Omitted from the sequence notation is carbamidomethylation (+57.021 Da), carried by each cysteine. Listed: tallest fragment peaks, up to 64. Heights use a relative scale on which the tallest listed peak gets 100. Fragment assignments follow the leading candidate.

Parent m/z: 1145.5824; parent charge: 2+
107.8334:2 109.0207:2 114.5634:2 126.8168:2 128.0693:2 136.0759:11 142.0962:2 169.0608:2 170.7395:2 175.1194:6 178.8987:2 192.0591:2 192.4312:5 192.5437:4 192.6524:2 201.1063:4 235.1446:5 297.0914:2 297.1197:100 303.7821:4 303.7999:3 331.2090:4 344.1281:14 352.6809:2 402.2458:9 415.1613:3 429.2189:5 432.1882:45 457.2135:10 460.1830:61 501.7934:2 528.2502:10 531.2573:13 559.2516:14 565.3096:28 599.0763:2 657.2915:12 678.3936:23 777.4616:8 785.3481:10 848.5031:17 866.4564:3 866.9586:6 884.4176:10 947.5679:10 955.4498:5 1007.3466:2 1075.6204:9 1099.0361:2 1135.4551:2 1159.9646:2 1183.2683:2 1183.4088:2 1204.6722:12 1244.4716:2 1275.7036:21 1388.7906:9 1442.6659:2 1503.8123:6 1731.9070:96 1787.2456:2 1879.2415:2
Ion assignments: 175.12 = y1+, 331.21 = y3+, 402.25 = y4+, 565.31 = y5+, 678.39 = y6+, 777.46 = y7+, 848.50 = y8+, 947.57 = y9+, 1075.62 = y10+, 1204.67 = y11+, 1275.70 = y12+, 1388.79 = y13+, 1503.81 = y14+, 1731.91 = y16+, 866.46 = y16++, 169.06 = b2+, 297.12 = b3+, 460.18 = b4+, 559.25 = b5+, 1442.67 = b13+, 432.19 = a4+, 531.26 = a5+, 344.13 = PMD internal, 457.21 = PMDI internal, 528.25 = PMDIA internal, 657.29 = PMDIAE internal, 136.08 = Y immonium
Candidate peptides: {"[-17.0265]-QGQYVPMDIAEQVAVIYAGVR": 0.99}
Mods: cyclisation to pyroglutamate on the N-terminus
Chemical formula: C103H160N26O31S
Calculated monoisotopic mass: 2289.1464 Da
Explained intensity: 84%
Backbone bonds with an ion: 17 of 20
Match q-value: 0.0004
Protein: ATP synthase subunit alpha (LOC116299282, A0A6P8ICY6)
Protein positions: 475-495
Precursor neutral mass: 2289.150 Da

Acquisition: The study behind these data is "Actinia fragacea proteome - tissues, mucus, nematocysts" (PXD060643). Source organism: Actinia fragacea. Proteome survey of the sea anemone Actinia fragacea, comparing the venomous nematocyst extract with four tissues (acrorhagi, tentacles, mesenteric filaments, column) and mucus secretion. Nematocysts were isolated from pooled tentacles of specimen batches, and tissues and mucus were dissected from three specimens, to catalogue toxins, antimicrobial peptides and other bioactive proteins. SDT lysis with sonication (tissues homogenised), FASP with trypsin digestion, C18 desalting; nano-LC-MS/MS on PepMap C18 column, Q Exactive HF, positive mode, data-dependent top-15 acquisition. Experimental condition: extract: SDT buffer protein extract, trypsin digest. Peptides were generated by digestion with trypsin. The instrument in this experiment was Q Exactive HF; ions were fragmented by HCD.